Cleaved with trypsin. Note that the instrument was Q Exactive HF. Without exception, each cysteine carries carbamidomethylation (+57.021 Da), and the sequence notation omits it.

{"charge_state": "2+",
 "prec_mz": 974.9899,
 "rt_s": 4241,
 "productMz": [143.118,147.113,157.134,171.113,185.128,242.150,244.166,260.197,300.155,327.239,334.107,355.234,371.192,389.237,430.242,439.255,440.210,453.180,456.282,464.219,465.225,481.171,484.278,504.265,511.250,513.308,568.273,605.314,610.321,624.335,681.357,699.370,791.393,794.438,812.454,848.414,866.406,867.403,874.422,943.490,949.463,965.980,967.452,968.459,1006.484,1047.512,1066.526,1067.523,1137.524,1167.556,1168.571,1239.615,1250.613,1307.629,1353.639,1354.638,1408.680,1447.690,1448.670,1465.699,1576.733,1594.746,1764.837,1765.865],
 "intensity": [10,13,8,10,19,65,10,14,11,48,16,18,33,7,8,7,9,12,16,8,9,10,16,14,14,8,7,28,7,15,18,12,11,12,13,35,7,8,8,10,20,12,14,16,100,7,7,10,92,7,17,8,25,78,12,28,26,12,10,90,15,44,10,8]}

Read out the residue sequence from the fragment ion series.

For the precursor at m/z 974.9899 in charge state 2+, the neutral mass is 1947.965 Da.

The y series goes from the C-terminus, and its starting value is water plus a proton (19.018):
y1 147.113: +128.095 = K
y2 260.197: +113.084 = L/I
y3 389.237: +129.040 = E
y4 504.265: +115.028 = D
y5 605.314: +101.049 = T
y6 791.393: +186.079 = W
y7 848.414: +57.021 = G
y8 949.463: +101.049 = T
y9 1006.484: +57.021 = G
y10 1137.524: +131.040 = M
y11 1250.613: +113.089 = L/I
y12 1307.629: +57.016 = G
y13 1408.680: +101.051 = T
y14 1465.699: +57.019 = G
y15 1594.746: +129.047 = E
y17 1764.837: +170.091 = perhaps A + V, or G + L/I (order unknown)
Step from the final y ion to the whole peptide (MH+): 184.14 = perhaps A + L/I (order unknown)

b ions in order from the N-terminus, measured from a proton (1.007):
b2 185.128: +184.121 = perhaps A + L/I (order unknown)
b3 242.150: +57.022 = G
b4 355.234: +113.084 = L/I
b5 484.278: +129.044 = E
b 699.370: +215.092 = perhaps N + T, or Q + S (order unknown)
b 812.454: +113.084 = L/I
b 943.490: +131.036 = M

Combined: <184.121>GLEGTGLMGTGWTDELK. These steps give only the mass of each gap. L is written for L/I.

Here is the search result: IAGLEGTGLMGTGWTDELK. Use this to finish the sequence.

IA weighs 184.121, for the gap of 184.121.
The peptide's calculated mass is 1947.961 Da.

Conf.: 99%
Peak labels:
mz,ion
143.118,int(GL-CO)
147.113,y1
157.134,a2
171.113,int(GL)
185.128,b2
242.150,b3
260.197,y2
300.155,int(GLE)
327.239,a4
355.234,b4
371.192,int(AGLE)
389.237,y3
456.282,a5
484.278,b5
504.265,y4
605.314,y5
624.335,b7-H2O
681.357,b8-H2O
699.370,b8
791.393,y6
794.438,b9-H2O
812.454,b9
848.414,y7
943.490,b10
949.463,y8
965.980,prec-H2O²⁺
1006.484,y9
1137.524,y10
1250.613,y11
1307.629,y12
1408.680,y13
1447.690,y14-H2O
1448.670,y14-NH3
1465.699,y14
1576.733,y15-H2O
1594.746,y15
1764.837,y17